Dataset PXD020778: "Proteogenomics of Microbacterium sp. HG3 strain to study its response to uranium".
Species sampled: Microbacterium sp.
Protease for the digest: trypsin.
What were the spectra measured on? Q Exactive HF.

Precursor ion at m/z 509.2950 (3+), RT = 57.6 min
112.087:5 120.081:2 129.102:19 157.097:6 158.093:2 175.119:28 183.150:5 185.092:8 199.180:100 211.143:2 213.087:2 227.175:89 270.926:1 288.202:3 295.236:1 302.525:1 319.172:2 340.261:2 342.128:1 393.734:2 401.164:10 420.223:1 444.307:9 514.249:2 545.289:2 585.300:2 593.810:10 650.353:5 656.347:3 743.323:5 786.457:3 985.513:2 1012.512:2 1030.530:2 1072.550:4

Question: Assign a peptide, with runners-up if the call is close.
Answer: ILLPSTDLNDIRR, confident, 99%

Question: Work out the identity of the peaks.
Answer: 175.119 y1, 444.307 y3, 786.457 y6, 393.734 y6++, 545.289 y9++, 593.810 y10++, 650.353 y11++, 227.175 b2, 340.261 b3, 158.093 y1-NH3, 656.347 y5-NH3, 985.513 y8-NH3, 1072.550 y9-NH3, 585.300 y10-NH3++, 199.180 a2, 157.097 internal PS-CO, 183.150 internal LP-CO, 185.092 internal PS, 211.143 internal LP, 401.164 internal PSTD, 514.249 internal PSTDL, 112.087 immonium R-NH3